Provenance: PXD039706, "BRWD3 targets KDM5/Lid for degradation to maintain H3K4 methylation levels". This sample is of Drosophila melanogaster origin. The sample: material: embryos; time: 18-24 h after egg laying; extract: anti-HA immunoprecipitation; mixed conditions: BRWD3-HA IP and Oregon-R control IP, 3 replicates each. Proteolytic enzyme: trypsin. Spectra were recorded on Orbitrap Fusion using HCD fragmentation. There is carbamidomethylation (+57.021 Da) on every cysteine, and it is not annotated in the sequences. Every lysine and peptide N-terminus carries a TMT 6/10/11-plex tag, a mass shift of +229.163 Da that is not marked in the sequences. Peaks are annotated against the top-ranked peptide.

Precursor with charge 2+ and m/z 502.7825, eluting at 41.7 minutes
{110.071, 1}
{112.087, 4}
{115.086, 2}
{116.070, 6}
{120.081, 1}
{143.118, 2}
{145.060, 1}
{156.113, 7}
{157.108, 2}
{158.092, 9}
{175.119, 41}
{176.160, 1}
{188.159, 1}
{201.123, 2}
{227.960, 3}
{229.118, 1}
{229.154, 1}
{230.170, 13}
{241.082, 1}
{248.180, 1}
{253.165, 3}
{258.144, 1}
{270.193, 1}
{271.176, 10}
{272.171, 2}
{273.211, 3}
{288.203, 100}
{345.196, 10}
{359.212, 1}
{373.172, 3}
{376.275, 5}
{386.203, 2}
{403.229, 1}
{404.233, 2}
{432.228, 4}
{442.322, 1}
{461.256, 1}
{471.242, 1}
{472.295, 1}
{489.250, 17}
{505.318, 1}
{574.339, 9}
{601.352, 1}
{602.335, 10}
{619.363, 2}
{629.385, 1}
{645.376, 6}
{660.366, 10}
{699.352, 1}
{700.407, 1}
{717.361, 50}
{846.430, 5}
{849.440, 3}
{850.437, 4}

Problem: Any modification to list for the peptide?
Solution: Nope.

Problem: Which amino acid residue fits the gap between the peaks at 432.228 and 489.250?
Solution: The gap is 57.022, which matches glycine (G), residue mass 57.021.

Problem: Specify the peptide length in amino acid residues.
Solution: A total of 7 residues.

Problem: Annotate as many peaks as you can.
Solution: imm. R-NH3 at 112.087, internal SG at 145.060, y1-H2O at 157.108, y1-NH3 at 158.092, y1 at 175.119, internal ID-CO at 201.123, internal ID at 229.118, cleaved tag at 230.170, internal SGI at 258.144, y2-H2O at 270.193, y2-NH3 at 271.176, y2 at 288.203, b1 at 345.196, internal SGID at 373.172, y3-NH3 at 386.203, y3 at 403.229, a2 at 404.233, b2 at 432.228, a3 at 461.256, b3-H2O at 471.242, b3 at 489.250, a4 at 574.339, b4 at 602.335, y6 at 660.366, b5-H2O at 699.352, b5 at 717.361

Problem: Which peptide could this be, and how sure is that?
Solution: DSGIDIR (prob. 0.99)

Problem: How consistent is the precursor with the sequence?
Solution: The error is +0.3 ppm, given a calculated m/z of 502.7823.